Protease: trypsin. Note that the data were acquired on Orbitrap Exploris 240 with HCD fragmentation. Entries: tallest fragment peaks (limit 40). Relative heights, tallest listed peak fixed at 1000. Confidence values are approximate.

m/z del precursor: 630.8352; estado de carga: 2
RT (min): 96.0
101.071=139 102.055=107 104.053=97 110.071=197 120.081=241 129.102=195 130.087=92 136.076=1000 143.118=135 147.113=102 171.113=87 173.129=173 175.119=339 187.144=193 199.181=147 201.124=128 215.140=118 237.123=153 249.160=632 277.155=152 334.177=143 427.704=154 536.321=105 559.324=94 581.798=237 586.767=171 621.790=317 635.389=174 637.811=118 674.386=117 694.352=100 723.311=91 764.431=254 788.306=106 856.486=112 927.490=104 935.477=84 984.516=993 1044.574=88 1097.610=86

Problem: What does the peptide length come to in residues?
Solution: Residue count: 10.

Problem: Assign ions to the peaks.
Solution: 175.12 -> y1 +R | 536.32 -> y4 +VYV | 635.39 -> y5 +V | 764.43 -> y6 +E | 927.49 -> y7 +Y | 984.52 -> y8 +G | 1097.61 -> y9 +L | 277.16 -> b2 +YL | 334.18 -> b3 +G | 249.16 -> a2 | 143.12 -> int(LG-CO) | 171.11 -> int(LG) | 102.06 -> imm(E) | 136.08 -> imm(Y)

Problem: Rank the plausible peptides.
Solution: YLGYEVVYVR
Assignment confidence: 99%

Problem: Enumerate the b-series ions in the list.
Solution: b2 and b3.

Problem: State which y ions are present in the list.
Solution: y1, y4, y5, y6, y7, y8 and y9.

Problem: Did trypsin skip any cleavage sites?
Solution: There are none.